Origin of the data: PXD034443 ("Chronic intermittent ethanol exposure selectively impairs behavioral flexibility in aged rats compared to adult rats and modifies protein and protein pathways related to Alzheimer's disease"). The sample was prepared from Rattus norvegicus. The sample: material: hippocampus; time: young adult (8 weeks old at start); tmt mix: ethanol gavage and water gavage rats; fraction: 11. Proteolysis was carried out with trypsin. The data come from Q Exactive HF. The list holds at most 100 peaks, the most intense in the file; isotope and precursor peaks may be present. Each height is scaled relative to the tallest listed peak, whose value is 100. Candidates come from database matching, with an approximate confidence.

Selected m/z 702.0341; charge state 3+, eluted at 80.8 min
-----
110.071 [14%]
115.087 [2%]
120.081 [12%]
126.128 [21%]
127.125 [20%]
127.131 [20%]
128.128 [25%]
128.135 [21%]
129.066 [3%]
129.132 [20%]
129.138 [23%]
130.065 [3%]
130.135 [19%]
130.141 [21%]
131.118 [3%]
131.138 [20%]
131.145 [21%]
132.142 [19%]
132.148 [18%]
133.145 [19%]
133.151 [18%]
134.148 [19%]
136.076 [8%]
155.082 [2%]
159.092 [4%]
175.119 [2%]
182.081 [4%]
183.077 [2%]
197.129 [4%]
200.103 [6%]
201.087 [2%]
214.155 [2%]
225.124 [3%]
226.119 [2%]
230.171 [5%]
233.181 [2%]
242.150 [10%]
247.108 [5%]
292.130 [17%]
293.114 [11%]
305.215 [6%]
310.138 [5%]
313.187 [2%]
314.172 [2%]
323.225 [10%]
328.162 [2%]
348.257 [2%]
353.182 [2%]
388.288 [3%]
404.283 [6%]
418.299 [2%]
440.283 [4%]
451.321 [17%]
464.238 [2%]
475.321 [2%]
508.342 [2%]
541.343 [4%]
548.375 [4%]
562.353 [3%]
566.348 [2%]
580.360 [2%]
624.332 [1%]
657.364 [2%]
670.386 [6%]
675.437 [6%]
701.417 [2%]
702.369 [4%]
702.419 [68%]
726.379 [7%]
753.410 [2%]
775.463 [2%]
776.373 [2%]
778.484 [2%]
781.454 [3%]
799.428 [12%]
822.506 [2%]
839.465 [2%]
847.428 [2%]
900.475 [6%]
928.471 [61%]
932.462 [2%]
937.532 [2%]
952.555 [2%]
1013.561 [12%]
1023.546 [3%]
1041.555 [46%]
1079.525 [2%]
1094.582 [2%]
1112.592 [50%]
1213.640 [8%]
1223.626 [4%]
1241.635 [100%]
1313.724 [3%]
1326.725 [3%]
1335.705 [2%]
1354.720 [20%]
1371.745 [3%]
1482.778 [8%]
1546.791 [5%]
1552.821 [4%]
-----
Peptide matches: {"[TMTpro]-VHEEEIAELQAQIQY": 0.99}
Chemical formula: C87[13C]7H147N21[15N]2O31; Theoretical neutral mass: 2103.0809 Da; Error: -0.2 ppm; Explained intensity: 76%; Bonds covered: 12 of 14; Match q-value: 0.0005; Source protein: Neurofilament light polypeptide (Nefl, P19527)
Marked peaks:
* 110.071 = immonium H
* 126.128 = tag reporter
* 127.125 = tag reporter
* 127.131 = tag reporter
* 128.128 = tag reporter
* 128.135 = tag reporter
* 129.132 = tag reporter
* 129.138 = tag reporter
* 130.135 = tag reporter
* 130.141 = tag reporter
* 131.138 = tag reporter
* 131.145 = tag reporter
* 132.142 = tag reporter
* 132.148 = tag reporter
* 133.145 = tag reporter
* 133.151 = tag reporter
* 134.148 = tag reporter
* 136.076 = immonium Y
* 182.081 = y1
* 183.077 = AE-H2O internal
* 200.103 = QA internal
* 201.087 = AE internal
* 214.155 = LQ-CO internal
* 242.150 = LQ internal
* 292.130 = y2-H2O
* 293.114 = y2-NH3
* 305.215 = whole tag
* 310.138 = y2
* 313.187 = LQA internal
* 314.172 = EIA internal
* 328.162 = QAQ internal
* 404.283 = b1
* 541.343 = b2
* 670.386 = b3
* 799.428 = b4
* 900.475 = a5
* 928.471 = b5
* 1013.561 = a6
* 1023.546 = b6-H2O
* 1041.555 = b6
* 1094.582 = b7-H2O
* 1112.592 = b7
* 1213.640 = a8
* 1223.626 = b8-H2O
* 1241.635 = b8
* 1326.725 = a9
* 1354.720 = b9
* 1482.778 = b10